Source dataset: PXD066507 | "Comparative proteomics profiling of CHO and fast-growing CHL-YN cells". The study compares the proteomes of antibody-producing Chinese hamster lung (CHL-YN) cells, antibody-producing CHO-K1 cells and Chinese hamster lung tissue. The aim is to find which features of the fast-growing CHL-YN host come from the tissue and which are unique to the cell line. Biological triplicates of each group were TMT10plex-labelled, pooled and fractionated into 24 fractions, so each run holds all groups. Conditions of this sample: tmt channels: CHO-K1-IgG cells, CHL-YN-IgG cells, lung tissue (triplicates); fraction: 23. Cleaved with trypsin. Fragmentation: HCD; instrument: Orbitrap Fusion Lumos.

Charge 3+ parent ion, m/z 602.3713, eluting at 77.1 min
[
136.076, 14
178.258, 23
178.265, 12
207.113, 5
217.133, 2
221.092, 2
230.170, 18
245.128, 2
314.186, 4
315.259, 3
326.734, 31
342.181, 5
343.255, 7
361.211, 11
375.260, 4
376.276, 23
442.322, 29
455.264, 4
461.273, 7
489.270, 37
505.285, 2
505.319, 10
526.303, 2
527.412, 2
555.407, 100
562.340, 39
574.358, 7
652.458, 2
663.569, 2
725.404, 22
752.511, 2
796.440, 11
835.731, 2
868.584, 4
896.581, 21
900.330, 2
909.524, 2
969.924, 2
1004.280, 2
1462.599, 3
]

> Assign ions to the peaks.
y1 at 376.276 | y2 at 505.319 | y3 at 562.340 | y4 at 725.404 | y5 at 796.440 | y6 at 909.524 | y6 2+ at 455.264 | b1 at 343.255 | b2 at 442.322 | b3 at 555.407 | b4 at 652.458 | b6 at 896.581 | a1 at 315.259 | a3 at 527.412 | a6 at 868.584 | PF-CO internal at 217.133 | YG internal at 221.092 | PF internal at 245.128 | PPF internal at 342.181 | PPFLA internal at 526.303 | immonium Y at 136.076 | cleaved tag at 230.170

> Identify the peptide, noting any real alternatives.
1. [TMT6plex]-IVIPPFLAYGEK[TMT6plex] | near certain

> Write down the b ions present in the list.
b1, b2, b3, b4 and b6.

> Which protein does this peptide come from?
peptidylprolyl isomerase (Fkbp10, G3HLV1), residues 228 to 239; number of other genes with the same peptide: 1.

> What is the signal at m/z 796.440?
m/z 796.440 represents y5, namely the last 5 residues (AYGEK), charge 1+.

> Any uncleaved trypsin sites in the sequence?
No site was missed.